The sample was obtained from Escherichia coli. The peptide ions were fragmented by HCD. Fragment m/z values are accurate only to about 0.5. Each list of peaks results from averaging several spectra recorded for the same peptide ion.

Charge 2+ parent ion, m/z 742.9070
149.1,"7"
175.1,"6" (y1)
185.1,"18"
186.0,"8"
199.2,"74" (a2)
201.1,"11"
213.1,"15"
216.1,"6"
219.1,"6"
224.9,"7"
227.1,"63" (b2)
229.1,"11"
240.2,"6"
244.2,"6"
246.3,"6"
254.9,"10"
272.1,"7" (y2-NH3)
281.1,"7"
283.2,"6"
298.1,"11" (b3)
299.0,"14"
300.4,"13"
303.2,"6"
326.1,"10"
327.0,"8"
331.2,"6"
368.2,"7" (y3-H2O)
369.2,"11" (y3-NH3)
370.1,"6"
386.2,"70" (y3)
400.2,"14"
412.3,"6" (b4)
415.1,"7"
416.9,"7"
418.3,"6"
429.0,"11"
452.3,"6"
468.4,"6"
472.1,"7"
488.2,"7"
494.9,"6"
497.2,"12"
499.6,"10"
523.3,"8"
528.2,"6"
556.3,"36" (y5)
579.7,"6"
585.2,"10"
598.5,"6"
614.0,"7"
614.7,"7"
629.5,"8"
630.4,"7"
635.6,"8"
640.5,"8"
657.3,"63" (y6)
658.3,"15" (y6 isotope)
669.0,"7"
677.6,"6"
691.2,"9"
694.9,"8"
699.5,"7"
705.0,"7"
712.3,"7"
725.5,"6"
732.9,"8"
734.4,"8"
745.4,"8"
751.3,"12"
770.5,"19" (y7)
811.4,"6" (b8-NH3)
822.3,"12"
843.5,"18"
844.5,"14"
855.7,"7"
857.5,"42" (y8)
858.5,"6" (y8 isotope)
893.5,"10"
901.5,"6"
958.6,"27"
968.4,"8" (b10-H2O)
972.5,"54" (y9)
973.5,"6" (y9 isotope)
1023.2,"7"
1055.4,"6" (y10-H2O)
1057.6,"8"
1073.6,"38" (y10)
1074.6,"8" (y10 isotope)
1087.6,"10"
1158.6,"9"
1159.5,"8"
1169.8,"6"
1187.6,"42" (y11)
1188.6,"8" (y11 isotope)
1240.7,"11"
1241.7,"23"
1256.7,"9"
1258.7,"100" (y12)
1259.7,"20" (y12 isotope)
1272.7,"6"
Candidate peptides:
1. ILANTDSITGLPNR	99%
Mods: none
Matched intensity: 53%
Bonds covered: 10 of 13
Protein: Cyclic di-GMP phosphodiesterase PdeR (pdeR, P77334)